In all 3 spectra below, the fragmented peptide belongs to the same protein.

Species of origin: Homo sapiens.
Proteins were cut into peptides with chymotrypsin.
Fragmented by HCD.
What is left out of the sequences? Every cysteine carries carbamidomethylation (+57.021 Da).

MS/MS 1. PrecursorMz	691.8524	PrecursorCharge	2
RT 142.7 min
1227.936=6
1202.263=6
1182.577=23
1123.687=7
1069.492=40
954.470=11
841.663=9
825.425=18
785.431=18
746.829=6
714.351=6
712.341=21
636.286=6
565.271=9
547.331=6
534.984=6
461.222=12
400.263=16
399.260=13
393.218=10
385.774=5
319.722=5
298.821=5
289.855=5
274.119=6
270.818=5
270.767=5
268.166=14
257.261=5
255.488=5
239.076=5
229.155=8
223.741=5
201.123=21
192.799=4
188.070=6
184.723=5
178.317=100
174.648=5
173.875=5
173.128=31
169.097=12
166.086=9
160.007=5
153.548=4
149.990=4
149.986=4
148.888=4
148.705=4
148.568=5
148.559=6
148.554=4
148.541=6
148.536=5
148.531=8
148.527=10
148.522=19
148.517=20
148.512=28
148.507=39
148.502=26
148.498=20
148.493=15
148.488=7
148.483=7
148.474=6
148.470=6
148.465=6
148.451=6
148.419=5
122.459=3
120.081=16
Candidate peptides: {"SIIDELFQDRF": "99%"}
Annotation:
- imm(F), 120.081
- y1, 166.086
- a2, 173.128
- b2, 201.123
- y4, 565.271
- y5, 712.341
- y6, 825.425
- y7, 954.470
- y8, 1069.492
- y9, 1182.577

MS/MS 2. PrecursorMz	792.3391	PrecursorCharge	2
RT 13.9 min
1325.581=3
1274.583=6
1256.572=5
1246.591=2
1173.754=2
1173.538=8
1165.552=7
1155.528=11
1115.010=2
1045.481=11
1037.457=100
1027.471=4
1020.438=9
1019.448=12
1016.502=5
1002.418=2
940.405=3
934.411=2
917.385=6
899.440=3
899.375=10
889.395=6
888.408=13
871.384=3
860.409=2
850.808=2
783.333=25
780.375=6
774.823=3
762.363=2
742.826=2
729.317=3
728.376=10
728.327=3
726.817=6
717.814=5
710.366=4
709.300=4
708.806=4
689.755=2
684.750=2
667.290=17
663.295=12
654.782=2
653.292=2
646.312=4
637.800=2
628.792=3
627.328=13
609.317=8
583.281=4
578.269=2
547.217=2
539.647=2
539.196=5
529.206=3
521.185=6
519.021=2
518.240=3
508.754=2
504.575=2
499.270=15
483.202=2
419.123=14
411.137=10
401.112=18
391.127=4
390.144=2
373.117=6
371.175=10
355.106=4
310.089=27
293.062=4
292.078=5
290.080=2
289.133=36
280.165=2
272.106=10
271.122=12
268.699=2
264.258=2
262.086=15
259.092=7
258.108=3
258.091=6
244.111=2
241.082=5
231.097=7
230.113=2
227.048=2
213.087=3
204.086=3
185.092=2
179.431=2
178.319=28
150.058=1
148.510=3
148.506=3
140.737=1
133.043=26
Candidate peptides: {"EECKPCLKQTCM": "99%"}
Annotation:
- imm(C(cam)), 133.043
- y1, 150.058
- internal-QT, 230.113
- a2, 231.097
- b2-H2O, 241.082
- internal-PC, 258.091
- b2, 259.092
- internal-TC, 262.086
- internal-CK, 289.133
- internal-EC, 290.080
- y2-H2O, 292.078
- y2, 310.089
- internal-PCL, 371.175
- internal-QTC, 390.144
- a3, 391.127
- b3-H2O, 401.112
- y3, 411.137
- b3, 419.123
- internal-KPCL, 499.270
- internal-KQTC, 518.240
- y4-H2O, 521.185
- b4-H2O, 529.206
- y4, 539.196
- b4, 547.217
- b9-H2O²⁺, 578.269
- y9²⁺, 583.281
- internal-PCLKQ, 627.328
- b10-H2O²⁺, 628.792
- b10²⁺, 637.800
- y10-NH3²⁺, 654.782
- y10²⁺, 663.295
- y5, 667.290
- b11-H2O²⁺, 708.806
- b11-NH3²⁺, 709.300
- b11²⁺, 717.814
- internal-PCLKQT, 728.376
- y6-H2O, 762.363
- y6, 780.375
- prec-H2O²⁺, 783.333
- a7, 889.395
- b7-H2O, 899.375
- b7, 917.385
- y7, 940.405
- y8-H2O, 1019.448
- y8-NH3, 1020.438
- b8-H2O, 1027.471
- y8, 1037.457
- b8, 1045.481
- b9-H2O, 1155.528
- y9, 1165.552
- b9, 1173.538
- a10, 1246.591
- b10-H2O, 1256.572
- b10, 1274.583
- y10, 1325.581

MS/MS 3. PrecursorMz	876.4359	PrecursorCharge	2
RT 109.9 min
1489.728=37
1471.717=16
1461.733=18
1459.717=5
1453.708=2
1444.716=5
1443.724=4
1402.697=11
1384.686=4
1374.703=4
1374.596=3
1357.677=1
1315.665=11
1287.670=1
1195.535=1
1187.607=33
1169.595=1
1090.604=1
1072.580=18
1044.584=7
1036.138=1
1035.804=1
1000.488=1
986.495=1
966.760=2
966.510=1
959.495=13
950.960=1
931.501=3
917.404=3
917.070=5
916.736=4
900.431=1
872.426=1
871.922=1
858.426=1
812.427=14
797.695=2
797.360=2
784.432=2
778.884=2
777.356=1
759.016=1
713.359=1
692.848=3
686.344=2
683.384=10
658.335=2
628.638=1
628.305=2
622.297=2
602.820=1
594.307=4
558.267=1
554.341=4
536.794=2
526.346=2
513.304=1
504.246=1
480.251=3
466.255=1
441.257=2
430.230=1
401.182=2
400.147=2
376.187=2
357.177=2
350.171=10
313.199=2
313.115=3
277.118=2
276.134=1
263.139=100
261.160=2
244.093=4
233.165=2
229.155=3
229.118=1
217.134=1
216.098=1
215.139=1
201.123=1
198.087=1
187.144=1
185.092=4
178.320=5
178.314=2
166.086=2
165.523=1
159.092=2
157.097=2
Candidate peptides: {"VGRQLEEFLN[Deamidated]QSSPF": "99%"}
Annotation:
- b2, 157.097
- y1, 166.086
- internal-SP, 185.092
- internal-QS-H2O, 198.087
- internal-LN[Deamidated]-CO, 201.123
- internal-QS, 216.098
- internal-LN[Deamidated], 229.118
- internal-FL-CO, 233.165
- internal-N[Deamidated]Q, 244.093
- internal-FL, 261.160
- y2, 263.139
- internal-EF, 277.118
- b3, 313.199
- y3, 350.171
- internal-LN[Deamidated]Q, 357.177
- internal-FLN[Deamidated], 376.187
- b4, 441.257
- b8²⁺, 480.251
- internal-FLN[Deamidated]Q, 504.246
- a5, 526.346
- b9²⁺, 536.794
- b5, 554.341
- b10²⁺, 594.307
- b11²⁺, 658.335
- b6, 683.384
- b12-H2O²⁺, 692.848
- a7, 784.432
- b7, 812.427
- a8, 931.501
- b8, 959.495
- a9, 1044.584
- b9, 1072.580
- b10-H2O, 1169.595
- b10, 1187.607
- a11, 1287.670
- b11, 1315.665
- a12, 1374.703
- b12-H2O, 1384.686
- b12, 1402.697
- a13, 1461.733
- b13-H2O, 1471.717
- b13, 1489.728

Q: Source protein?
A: Clusterin (CLU, P10909).

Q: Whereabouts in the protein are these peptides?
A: EECKPCLKQTCM (111-122), VGRQLEEFLNQSSPF (136-150), SIIDELFQDRF (185-195).

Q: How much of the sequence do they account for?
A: Sequence coverage: 38/449 residues, 8%.